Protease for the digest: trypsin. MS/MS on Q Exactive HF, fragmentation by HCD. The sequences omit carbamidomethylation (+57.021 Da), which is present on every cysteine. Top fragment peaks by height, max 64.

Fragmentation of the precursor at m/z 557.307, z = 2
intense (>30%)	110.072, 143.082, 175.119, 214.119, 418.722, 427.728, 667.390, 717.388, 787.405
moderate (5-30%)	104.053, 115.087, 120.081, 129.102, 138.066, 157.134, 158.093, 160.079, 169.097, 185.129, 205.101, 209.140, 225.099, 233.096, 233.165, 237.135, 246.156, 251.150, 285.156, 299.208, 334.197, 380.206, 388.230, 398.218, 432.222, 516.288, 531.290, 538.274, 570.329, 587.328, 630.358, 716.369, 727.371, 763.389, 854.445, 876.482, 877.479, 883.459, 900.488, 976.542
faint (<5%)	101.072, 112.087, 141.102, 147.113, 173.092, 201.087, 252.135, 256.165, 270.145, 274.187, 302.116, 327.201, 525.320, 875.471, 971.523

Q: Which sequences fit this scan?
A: AAAIAEAQAAAR [almost certain]

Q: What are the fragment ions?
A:
101.072 → immonium Q
112.087 → immonium R-NH3
115.087 → a2+
143.082 → b2+
158.093 → y1-NH3+
175.119 → y1+
214.119 → b3+
246.156 → y2+
256.165 → AAI internal
299.208 → a4+
327.201 → b4+
388.230 → y4+
516.288 → y5+
587.328 → y6+
716.369 → y7+
787.405 → y8+
883.459 → y9-NH3+
900.488 → y9+
971.523 → y10+

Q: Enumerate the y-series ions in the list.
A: y1, y2, y4, y5, y6, y7, y8, y9 and y10.

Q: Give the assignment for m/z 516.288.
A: mz=516.288; ion=y5+; description=the last 5 residues (QAAAR), charge 1+

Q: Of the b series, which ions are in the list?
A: b2, b3 and b4.